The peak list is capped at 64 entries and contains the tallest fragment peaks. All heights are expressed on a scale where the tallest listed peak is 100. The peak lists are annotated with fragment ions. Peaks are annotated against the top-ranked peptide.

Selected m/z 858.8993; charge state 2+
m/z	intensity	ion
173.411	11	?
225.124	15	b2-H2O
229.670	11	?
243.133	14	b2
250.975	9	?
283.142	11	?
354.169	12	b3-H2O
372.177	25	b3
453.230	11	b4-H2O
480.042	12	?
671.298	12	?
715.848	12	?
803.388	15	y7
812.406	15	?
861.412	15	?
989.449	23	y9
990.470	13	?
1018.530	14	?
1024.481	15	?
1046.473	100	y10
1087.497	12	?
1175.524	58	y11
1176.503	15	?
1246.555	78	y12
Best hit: ELEVAEGEGGEAELER, probability 90%
Modifications: none
Molecular formula: C70H113N19O31
Monoisotopic mass: 1715.7850 Da
Precursor error: -0.5 ppm
Protein match: Hsp90 co-chaperone Cdc37 (CDC37, A0A8D0TK45)
Taxon: Sus scrofa
Residues whose order the peaks leave open: E1-L2, E8-G9, G10-R16

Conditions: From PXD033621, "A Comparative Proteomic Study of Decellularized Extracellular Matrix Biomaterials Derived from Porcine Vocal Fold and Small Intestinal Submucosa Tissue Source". Biological source: Sus scrofa. Proteins were digested with trypsin. MS instrument: Orbitrap Fusion.